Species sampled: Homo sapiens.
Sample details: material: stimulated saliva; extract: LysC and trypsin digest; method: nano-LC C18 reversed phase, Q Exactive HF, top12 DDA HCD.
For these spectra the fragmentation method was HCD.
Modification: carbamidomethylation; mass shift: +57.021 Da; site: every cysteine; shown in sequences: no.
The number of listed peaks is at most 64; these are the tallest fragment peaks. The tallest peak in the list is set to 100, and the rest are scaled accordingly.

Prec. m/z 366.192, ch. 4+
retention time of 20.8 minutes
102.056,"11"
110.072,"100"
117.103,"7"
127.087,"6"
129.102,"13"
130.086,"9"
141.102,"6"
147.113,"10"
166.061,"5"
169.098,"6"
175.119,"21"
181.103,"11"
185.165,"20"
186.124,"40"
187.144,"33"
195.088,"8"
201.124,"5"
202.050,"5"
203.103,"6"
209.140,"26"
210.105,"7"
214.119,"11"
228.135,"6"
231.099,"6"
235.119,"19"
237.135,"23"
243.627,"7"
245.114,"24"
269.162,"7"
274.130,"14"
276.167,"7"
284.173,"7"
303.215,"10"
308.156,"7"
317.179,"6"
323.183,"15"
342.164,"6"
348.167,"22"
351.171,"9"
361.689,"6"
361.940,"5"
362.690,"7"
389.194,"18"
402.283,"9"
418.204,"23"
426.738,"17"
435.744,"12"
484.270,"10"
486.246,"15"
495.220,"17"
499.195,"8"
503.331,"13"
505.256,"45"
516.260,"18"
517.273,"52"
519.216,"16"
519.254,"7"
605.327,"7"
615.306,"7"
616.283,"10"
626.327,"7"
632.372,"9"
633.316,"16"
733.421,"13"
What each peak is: imm(E) (102.06), imm(H) (110.07), y1-H2O (129.10), y1-NH3 (130.09), y1 (147.11), a2 (209.14), b2 (237.14), y2 (303.22), y8 3+ (323.18), b3-H2O (348.17), precursor-H2O 4+ (361.69), precursor-H2O 4+ isotope (361.94), y3 (402.28), y7-H2O 2+ (426.74), y7 2+ (435.74), y8 2+ (484.27), b4 (495.22), y4 (503.33), y5 (632.37), y6 (733.42)
ID: HVEEPHTETVRK
Assignment confidence: 99%
Modifications: none | Molecular formula: C62H100N20O21 | Explained intensity: 38% | Protein's organism: Homo sapiens | Stretches of unproven order: H1-V2